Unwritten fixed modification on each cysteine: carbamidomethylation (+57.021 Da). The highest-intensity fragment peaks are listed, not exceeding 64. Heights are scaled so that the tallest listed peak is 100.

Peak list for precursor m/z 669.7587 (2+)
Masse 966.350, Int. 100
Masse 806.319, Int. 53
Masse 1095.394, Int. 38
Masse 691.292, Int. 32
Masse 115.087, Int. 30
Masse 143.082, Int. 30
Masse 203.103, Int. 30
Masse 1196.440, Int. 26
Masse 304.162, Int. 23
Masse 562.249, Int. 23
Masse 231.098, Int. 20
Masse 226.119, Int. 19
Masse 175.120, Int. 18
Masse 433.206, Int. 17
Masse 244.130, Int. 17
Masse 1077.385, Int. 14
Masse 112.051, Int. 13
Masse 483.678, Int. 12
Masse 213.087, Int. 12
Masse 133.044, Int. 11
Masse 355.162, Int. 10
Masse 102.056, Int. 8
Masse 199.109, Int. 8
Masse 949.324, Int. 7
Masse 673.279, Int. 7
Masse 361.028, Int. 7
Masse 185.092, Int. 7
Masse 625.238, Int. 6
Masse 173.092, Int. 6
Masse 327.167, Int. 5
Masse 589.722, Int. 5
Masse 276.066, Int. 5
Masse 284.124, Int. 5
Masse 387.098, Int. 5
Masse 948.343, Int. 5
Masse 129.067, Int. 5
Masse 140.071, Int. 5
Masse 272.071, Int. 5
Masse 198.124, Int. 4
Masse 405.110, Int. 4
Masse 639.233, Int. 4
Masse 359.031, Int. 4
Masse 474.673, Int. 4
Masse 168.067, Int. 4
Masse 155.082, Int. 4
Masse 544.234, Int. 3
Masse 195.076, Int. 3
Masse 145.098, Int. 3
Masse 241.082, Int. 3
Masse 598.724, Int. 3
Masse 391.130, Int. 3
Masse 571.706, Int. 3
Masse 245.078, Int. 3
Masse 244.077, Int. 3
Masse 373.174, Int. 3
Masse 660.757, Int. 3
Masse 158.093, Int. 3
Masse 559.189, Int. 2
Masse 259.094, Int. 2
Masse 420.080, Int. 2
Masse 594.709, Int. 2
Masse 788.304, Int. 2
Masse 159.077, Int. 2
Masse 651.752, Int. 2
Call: AATECDEEEER
Match probability: 0.99
Not ruled out: none
Modified residues: only the fixed ones
Calculated monoisotopic mass: 1337.5041 Da
Matched intensity: 87%
Bonds covered: 9 of 10
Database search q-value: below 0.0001
Species: Gibberella zeae
Precursor neutral mass: 1337.503 Da
Fragment matches: 175.120: y1, 304.162: y2, 433.206: y3, 562.249: y4, 691.292: y5, 806.319: y6, 966.350: y7, 483.678: y7(2+), 1095.394: y8, 1196.440: y9, 598.724: y9(2+), 143.082: b2, 244.130: b3, 373.174: b4, 158.093: y1-NH3, 544.234: y4-H2O, 673.279: y5-H2O, 788.304: y6-H2O, 948.343: y7-H2O, 949.324: y7-NH3, 474.673: y7-H2O(2+), 1077.385: y8-H2O, 589.722: y9-H2O(2+), 625.238: y10-H2O(2+), 226.119: b3-H2O, 355.162: b4-H2O, 115.087: a2, 660.757: precursor-H2O(2+), 145.098: int(AT-CO), 155.082: int(AT-H2O), 173.092: int(AT), 203.103: int(TE-CO), 213.087: int(TE-H2O), 231.098: int(TE), 241.082: int(EE-H2O), 245.078: int(DE), 259.094: int(EE), 276.066: int(CD), 387.098: int(ECD-H2O), 391.130: int(TEC), 405.110: int(ECD), 102.056: immonium E, 133.044: immonium C(cam)

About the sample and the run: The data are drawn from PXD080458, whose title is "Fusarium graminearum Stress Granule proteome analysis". Origin (species): Fusarium graminearum. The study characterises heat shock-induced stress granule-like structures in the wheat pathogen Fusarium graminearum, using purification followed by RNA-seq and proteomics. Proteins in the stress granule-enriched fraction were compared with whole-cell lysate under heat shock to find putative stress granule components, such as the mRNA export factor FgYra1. Sample conditions: extract: stress granule-enriched fraction. enzyme=trypsin. Acquired on Q Exactive.